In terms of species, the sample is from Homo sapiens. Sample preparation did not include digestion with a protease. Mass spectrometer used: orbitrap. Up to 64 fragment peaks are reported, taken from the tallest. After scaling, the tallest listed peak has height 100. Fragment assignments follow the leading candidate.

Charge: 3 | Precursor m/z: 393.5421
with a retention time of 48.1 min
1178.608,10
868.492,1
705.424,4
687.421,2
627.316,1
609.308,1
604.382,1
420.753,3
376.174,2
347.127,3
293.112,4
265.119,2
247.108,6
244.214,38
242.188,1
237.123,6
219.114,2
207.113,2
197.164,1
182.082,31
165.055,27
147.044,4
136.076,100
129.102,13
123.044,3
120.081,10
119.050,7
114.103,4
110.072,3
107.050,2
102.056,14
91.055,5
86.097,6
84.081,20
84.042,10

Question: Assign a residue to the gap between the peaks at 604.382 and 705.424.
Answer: Observed difference: 101.042. Matching residue: threonine (T). Residue mass: 101.048.

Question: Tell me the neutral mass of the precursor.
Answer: Mass (neutral) 1177.604 Da, computed as (m/z − 1.00728) × 3.

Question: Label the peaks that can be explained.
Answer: 182.082 y1 +Y, 242.188 b2 +KL, 604.382 b5 +KSF, 705.424 b6 +T, 868.492 b7 +Y, 293.112 y2-H2O, 687.421 b6-H2O, 1178.608 precursor, 237.123 internal TY-CO, 247.108 internal TY-H2O, 265.119 internal TY, 84.081 immonium K-NH3, 86.097 immonium L/I, 102.056 immonium E, 120.081 immonium F, 136.076 immonium Y

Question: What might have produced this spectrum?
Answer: KLKSFTYEY - 99%

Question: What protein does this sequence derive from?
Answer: Ankyrin repeat domain-containing protein 11 (ANKRD11, Q6UB99), residues 653 to 661.